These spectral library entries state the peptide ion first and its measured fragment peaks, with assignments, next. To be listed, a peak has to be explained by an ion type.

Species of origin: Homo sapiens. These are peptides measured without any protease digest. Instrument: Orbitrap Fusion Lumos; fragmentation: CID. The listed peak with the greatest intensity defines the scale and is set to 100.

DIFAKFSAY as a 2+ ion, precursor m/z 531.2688
<peaks>
182.081		11 y1+;
201.123		36 a2+;
229.118		16 b2+;
253.117		3 y2+;
376.186		11 b3+;
417.213		15 y7++;
447.223		7 b4+;
487.218		8 y4+;
575.316		6 b5+;
615.309		9 y5+;
686.350		25 y6+;
809.417		7 b7+;
833.418		100 y7+;
862.444		3 b8-H2O+;
880.456		25 b8+
</peaks>
Est. probability: 0.99

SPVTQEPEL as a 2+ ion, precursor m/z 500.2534
<peaks>
197.128		1 internal PV;
227.102		5 internal EP;
243.133		12 y2-H2O+;
261.144		7 y2+;
284.160		7 b3+;
338.134		5 internal EPE-H2O;
340.186		9 y3-H2O+;
356.145		1 internal EPE;
358.196		87 y3+;
385.207		6 b4+;
469.229		22 y4-H2O+;
513.266		45 b5+;
615.299		5 y5+;
624.299		3 b6-H2O+;
642.309		100 b6+;
716.344		10 y6+;
739.360		2 b7+;
850.394		3 b8-H2O+;
851.383		5 b8-NH3+;
868.404		93 b8+
</peaks>
Est. probability: 0.99

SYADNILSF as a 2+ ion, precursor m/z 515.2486
<peaks>
166.086		33 y1+;
201.123		5 internal LS;
223.107		8 a2+;
251.102		7 b2+;
253.118		93 y2+;
366.202		64 y3+;
437.165		8 b4+;
479.289		31 y4+;
551.208		38 b5+;
646.284		17 b6-H2O+;
647.265		7 b6-NH3+;
664.294		87 b6+;
759.367		18 b7-H2O+;
760.351		34 b7-NH3+;
777.378		100 b7+;
779.395		5 y7+;
847.379		32 b8-NH3+;
864.403		61 b8+
</peaks>
Est. probability: 0.95

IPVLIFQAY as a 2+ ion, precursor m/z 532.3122
<peaks>
182.081		33 y1+;
253.118		19 y2+;
310.211		21 b3+;
347.171		33 internal FQA;
395.302		9 a4+;
423.297		49 b4+;
508.384		20 a5+;
536.380		38 b5+;
683.449		7 b6+;
811.507		39 b7+;
882.545		100 b8+
</peaks>
Est. probability: 0.99

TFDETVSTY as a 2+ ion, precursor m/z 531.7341
<peaks>
182.081		6 y1+;
352.150		5 y3-H2O+;
370.160		82 y3+;
469.232		6 y4+;
570.277		4 y5+;
594.240		11 b5+;
675.298		16 b6-H2O+;
693.308		100 b6+
</peaks>
Est. probability: 0.99